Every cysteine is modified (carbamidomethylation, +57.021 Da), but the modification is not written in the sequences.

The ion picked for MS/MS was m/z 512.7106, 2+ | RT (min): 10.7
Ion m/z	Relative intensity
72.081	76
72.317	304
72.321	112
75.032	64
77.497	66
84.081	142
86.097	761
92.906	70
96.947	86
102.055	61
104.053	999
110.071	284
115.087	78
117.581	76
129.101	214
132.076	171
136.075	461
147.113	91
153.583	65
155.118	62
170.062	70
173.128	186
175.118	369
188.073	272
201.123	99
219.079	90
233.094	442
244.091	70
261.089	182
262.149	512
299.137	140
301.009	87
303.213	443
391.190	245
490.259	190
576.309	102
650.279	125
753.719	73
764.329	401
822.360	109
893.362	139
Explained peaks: y1+ +R (175.118); y2+ +S (262.149); y3+ +E (391.190); y4+ +V (490.259); y5+ +C (650.279); y6+ +N (764.329); y7+ +E (893.362); b2+ +ME (261.089); a2+ (233.094); int(EN) (244.091); Imm-V (72.081); Imm-E (102.055); Imm-M (104.053)
Candidate: MENCVESR [high, 99%]
PTMs: only the fixed ones
Elemental formula: C38H65N13O16S2
Calculated mass: 1023.4114 Da
Intensity explained: 44%
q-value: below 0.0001
Organism: Nitrospira moscoviensis
Neutral mass: 1023.407 Da
Stretches of unproven order: none

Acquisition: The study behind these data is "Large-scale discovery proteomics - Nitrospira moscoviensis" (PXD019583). This one is from Nitrospira moscoviensis. Recorded for this sample: run type: fraction series; strain: M-1; genome: NZ_CP011801.1; material: cells; medium: NOB mineral salts medium with nitrite; setting: membrane bioreactor, steady state; extract: soluble protein fraction, high pH reversed-phase fractionated; fraction: high pH fraction 8. Digested with trypsin. Acquisition instrument: Q Exactive.